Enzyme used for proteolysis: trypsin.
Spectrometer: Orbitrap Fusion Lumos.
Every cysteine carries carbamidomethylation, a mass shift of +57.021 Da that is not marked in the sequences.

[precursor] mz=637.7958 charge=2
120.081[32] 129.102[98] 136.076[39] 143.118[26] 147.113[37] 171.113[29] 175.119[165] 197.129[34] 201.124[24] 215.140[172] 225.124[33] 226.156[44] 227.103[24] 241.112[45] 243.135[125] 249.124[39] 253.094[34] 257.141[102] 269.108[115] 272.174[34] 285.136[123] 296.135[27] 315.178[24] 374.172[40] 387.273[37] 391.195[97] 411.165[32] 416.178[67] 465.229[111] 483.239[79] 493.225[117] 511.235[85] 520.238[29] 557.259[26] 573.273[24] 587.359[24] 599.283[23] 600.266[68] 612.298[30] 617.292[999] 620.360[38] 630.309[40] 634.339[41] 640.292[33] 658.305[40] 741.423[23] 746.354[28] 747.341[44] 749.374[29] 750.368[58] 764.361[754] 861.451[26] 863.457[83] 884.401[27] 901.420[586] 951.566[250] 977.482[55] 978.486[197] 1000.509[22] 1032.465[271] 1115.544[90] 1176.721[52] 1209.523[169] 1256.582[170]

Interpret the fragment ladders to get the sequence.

A precursor at m/z 637.7958 with charge 2+ means a neutral mass of 1273.577 Da.

y-ion ladder, read starting at the C-terminus, from H2O plus a proton (19.018):
y1 175.119: +156.101 = R
y3 391.195: +216.076 = perhaps D + T, or E + S (order unknown)
y4 520.238: +129.043 = E
y5 617.292: +97.054 = P
y6 764.361: +147.069 = F
y7 901.420: +137.059 = H
y8 1032.465: +131.045 = M
What remains between the final y ion and the whole peptide (MH+)? 242.12 = perhaps E + L/I, or K + N, or N + Q (order unknown)

Here is the b series, read from the N-terminus and starting from a proton (1.007):
b2 243.135: +242.128 = perhaps E + L/I, or K + N (order unknown)
b4 511.235: +268.100 = perhaps H + M (order unknown)
b5 658.305: +147.070 = F
b7 884.401: +226.096 = perhaps E + P (order unknown)
Spacing between the final b ion and MH+ minus water: 372.17 = tentatively W + W

That gives <gap 242.128>MHFPE<gap 216.076>R; these steps do not settle the rest.

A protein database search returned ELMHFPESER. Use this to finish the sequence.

- EL: calculated 242.127, observed 242.128
- SE: calculated 216.075, observed 216.076
Peptide mass: 1273.576 Da (calculated).

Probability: 0.99
Interpreted peaks:
* 175.119 = y1
* 391.195 = y3
* 520.238 = y4
* 617.292 = y5
* 764.361 = y6
* 901.420 = y7
* 1032.465 = y8
* 573.273 = y9^2+
* 243.135 = b2
* 511.235 = b4
* 658.305 = b5
* 884.401 = b7
* 599.283 = y5-H2O
* 600.266 = y5-NH3
* 746.354 = y6-H2O
* 747.341 = y6-NH3
* 225.124 = b2-H2O
* 493.225 = b4-H2O
* 640.292 = b5-H2O
* 215.140 = a2
* 483.239 = a4
* 630.309 = a5
* 227.103 = int. PE
* 241.112 = int. MH-CO
* 257.141 = int. HF-CO
* 269.108 = int. MH
* 285.136 = int. HF
* 374.172 = int. FPE
* 416.178 = int. MHF
* 120.081 = F immonium